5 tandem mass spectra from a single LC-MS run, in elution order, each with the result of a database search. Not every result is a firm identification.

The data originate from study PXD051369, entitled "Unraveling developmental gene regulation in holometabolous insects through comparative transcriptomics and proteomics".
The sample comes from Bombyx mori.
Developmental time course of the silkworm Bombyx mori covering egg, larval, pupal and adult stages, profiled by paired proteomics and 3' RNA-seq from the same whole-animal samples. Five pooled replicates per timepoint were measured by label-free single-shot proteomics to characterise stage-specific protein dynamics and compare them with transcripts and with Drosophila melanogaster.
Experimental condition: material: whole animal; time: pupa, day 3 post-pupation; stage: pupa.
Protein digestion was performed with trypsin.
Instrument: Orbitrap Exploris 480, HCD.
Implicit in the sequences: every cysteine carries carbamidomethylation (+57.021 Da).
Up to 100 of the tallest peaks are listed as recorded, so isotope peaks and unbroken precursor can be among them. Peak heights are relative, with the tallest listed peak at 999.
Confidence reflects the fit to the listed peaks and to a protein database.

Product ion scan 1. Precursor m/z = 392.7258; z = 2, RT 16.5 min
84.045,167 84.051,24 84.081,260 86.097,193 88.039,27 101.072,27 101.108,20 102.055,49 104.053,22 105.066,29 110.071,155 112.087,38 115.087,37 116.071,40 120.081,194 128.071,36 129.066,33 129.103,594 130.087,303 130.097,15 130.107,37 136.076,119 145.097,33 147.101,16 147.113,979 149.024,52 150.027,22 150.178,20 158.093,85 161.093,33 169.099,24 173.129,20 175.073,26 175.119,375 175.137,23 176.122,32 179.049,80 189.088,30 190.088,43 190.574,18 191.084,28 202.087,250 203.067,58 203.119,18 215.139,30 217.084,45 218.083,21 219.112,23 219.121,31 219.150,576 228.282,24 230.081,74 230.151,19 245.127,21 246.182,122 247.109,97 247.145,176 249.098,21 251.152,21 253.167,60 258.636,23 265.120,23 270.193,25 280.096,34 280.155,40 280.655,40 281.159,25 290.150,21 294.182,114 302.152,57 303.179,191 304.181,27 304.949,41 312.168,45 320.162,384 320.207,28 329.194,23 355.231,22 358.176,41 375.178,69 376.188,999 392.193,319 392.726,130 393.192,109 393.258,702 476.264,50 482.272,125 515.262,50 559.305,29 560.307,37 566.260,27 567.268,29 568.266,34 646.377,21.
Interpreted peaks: no assignments
Sequence: no confident match

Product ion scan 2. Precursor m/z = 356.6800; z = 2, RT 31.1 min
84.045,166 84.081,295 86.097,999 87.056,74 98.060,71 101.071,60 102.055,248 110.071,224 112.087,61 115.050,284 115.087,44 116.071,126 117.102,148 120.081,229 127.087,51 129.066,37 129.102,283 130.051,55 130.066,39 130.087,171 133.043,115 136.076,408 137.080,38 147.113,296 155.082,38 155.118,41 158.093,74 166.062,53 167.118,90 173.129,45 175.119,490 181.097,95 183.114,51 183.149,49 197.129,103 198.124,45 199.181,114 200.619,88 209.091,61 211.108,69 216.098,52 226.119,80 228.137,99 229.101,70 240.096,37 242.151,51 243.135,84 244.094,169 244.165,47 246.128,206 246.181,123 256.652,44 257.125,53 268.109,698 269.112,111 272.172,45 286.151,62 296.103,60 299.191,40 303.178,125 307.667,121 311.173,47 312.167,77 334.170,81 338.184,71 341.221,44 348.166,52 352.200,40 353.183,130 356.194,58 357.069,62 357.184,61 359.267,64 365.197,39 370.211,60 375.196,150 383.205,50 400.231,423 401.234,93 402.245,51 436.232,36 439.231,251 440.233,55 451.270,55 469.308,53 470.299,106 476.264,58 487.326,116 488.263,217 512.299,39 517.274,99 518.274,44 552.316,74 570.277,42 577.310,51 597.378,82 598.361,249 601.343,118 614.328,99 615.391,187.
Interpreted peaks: no assignments
Sequence: unknown

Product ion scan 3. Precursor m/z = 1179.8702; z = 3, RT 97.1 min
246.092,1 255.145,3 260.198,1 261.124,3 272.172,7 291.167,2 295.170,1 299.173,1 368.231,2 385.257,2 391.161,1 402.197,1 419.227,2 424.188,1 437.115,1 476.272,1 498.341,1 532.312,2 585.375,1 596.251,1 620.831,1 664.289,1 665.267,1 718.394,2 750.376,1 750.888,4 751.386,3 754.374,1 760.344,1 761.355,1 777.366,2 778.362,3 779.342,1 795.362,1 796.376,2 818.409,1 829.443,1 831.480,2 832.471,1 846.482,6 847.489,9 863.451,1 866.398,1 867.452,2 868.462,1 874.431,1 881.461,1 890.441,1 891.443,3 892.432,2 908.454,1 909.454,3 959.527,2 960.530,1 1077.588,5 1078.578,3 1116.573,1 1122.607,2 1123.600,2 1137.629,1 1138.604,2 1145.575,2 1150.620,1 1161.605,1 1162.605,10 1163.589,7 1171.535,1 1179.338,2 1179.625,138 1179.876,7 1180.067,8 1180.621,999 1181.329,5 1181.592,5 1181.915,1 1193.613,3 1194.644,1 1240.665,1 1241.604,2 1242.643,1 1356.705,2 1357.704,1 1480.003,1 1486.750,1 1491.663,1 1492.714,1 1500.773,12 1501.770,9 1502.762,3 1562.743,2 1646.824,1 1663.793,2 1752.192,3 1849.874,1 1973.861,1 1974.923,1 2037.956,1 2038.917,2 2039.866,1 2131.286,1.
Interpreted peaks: no assignments
Sequence: unidentified

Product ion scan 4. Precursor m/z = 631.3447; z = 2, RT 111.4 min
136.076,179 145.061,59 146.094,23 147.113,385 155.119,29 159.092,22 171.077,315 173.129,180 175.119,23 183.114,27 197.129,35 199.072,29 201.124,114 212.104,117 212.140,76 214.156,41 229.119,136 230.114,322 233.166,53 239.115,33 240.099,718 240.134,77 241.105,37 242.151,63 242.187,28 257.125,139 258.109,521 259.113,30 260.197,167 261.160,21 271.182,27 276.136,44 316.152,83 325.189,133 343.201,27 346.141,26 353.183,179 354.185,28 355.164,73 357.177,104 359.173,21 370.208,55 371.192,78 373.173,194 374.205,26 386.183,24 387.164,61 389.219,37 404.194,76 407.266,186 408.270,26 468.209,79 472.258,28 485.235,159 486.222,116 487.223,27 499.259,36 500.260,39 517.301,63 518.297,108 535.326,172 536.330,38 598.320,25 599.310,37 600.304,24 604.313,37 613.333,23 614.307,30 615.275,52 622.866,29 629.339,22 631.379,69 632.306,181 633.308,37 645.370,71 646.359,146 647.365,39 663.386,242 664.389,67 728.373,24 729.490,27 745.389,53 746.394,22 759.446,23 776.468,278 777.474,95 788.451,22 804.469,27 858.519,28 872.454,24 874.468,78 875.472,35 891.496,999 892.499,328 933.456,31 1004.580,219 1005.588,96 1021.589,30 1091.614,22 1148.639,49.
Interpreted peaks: no assignments
Sequence: unidentified

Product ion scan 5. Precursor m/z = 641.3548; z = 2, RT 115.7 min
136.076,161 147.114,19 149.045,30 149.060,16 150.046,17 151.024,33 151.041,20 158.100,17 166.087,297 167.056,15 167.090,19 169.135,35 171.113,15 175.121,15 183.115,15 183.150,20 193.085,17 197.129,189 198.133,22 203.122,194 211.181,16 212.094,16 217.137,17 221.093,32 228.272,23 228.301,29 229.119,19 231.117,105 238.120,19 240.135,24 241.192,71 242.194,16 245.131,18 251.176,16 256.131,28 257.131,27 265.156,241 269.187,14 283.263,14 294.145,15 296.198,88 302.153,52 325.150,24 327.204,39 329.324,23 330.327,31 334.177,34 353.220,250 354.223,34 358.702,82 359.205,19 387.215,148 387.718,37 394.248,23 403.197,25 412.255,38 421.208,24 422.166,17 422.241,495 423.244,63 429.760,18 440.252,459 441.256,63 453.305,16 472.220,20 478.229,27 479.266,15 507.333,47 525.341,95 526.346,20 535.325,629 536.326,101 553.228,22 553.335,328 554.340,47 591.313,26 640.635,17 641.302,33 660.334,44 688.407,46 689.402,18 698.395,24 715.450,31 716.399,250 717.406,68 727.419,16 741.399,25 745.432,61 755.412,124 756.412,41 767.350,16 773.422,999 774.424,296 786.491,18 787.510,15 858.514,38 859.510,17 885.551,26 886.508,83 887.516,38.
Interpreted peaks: no assignments
Sequence: unidentified